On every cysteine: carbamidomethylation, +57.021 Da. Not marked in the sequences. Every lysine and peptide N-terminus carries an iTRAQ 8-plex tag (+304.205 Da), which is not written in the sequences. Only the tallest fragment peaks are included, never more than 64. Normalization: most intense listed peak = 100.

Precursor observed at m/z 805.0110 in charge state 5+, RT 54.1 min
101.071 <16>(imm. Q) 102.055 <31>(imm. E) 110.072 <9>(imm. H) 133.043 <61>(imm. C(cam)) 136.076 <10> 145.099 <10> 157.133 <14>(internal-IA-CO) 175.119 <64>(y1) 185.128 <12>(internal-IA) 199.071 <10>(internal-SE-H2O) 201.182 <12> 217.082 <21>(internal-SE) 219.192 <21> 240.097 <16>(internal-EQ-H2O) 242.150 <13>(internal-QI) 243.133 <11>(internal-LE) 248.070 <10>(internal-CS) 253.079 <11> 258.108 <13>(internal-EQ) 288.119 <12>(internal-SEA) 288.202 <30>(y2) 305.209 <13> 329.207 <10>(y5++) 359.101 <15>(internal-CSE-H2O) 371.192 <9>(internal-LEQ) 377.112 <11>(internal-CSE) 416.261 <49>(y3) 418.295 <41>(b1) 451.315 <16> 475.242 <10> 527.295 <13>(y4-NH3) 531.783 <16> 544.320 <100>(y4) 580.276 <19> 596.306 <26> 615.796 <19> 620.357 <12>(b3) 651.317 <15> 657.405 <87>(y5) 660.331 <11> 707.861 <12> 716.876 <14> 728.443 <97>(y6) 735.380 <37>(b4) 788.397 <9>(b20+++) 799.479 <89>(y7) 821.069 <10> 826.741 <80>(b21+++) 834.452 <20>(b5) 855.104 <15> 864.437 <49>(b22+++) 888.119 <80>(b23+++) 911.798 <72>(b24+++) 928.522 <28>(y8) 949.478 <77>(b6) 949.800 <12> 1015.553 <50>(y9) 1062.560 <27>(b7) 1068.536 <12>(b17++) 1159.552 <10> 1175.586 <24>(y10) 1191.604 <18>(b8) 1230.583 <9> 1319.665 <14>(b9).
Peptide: LSDDVDLEQIAAETHGHVGADLAALCSEAALQQIR
How sure: near certain, 99%
PTMs: only the fixed ones; Formula: C163[13C]7H278N49[15N]O60S; From protein: vesicle-fusing ATPase (C7M84_002897, A0A423TPP0); Residues: 385-419; Species: Penaeus vannamei; Observed mass: 4020.019 Da

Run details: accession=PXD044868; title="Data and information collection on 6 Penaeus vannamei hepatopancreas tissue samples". Taxonomy: Penaeus vannamei. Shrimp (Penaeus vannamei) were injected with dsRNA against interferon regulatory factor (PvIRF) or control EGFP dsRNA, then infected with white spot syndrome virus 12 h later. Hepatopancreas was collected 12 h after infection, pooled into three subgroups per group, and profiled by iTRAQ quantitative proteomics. Sample conditions: material: hepatopancreas; treatment: white spot syndrome virus infection; time: 12 h post infection. Digested with trypsin. The instrument in this experiment was Q Exactive HF.